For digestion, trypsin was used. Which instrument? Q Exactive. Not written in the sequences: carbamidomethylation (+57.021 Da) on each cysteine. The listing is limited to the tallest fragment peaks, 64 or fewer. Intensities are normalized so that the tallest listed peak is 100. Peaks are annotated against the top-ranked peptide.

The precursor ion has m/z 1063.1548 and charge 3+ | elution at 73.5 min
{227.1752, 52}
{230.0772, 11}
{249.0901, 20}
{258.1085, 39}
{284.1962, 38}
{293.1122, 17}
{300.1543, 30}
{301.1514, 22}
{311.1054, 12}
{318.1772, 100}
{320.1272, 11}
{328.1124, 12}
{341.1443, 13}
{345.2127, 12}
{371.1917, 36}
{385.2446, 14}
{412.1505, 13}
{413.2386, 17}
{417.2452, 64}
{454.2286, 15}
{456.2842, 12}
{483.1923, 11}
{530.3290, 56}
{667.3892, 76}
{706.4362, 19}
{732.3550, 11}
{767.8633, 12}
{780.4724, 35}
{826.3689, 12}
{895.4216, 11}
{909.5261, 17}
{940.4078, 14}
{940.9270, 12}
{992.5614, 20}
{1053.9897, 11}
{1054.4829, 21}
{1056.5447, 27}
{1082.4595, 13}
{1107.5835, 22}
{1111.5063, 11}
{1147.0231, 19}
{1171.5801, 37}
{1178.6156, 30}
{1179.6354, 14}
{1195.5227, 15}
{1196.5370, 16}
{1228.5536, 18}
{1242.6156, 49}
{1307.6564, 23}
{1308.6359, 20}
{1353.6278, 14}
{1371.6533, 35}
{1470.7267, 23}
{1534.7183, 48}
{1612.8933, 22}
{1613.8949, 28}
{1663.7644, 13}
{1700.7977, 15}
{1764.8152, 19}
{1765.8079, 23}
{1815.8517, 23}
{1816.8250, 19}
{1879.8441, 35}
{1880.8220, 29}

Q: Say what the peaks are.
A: y3 318.1772, y4 417.2452, y5 530.3290, y6 667.3892, y7 780.4724, y8 909.5261, y9 1056.5447, y10 1171.5801, y11 1242.6156, y12 1371.6533, y13 1534.7183, y13++ 767.8633, y14 1663.7644, y15 1764.8152, y16 1879.8441, y16++ 940.4078, y18++ 1053.9897, y19++ 1111.5063, y20++ 1147.0231, y21++ 1228.5536, b2 227.1752, b3 284.1962, b4 413.2386, b7 732.3550, b8 895.4216, b11 1195.5227, y3-NH3 301.1514, y10-CH4SO 1107.5835, y11-CH4SO 1178.6156, y12-CH4SO 1307.6564, y12-H2O 1353.6278, y13-CH4SO 1470.7267, a4 385.2446, internal DN 230.0772, internal TM[Oxidation] 249.0901, internal GEA 258.1085, internal EY 293.1122, internal LGE 300.1543, internal M[Oxidation]Y 311.1054, internal ATM[Oxidation] 320.1272, internal LGEA 371.1917, internal TM[Oxidation]Y 412.1505, internal ATM[Oxidation]Y 483.1923, y18++ isotope 1054.4829, y15 isotope 1765.8079

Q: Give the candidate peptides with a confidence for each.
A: ILGEATM[Oxidation]YADNIDTEYEADM[Oxidation]ELHLVNGK
Assignment confidence: 0.99

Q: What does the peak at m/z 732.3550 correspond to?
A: m/z 732.3550 is identified as b7, representing the first 7 residues (ILGEATM), charge 1+.

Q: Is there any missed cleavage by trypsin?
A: Missed cleavages: none.

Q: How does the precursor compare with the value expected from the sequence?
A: Compared with the calculated m/z (1063.1530), the error amounts to +1.6 ppm.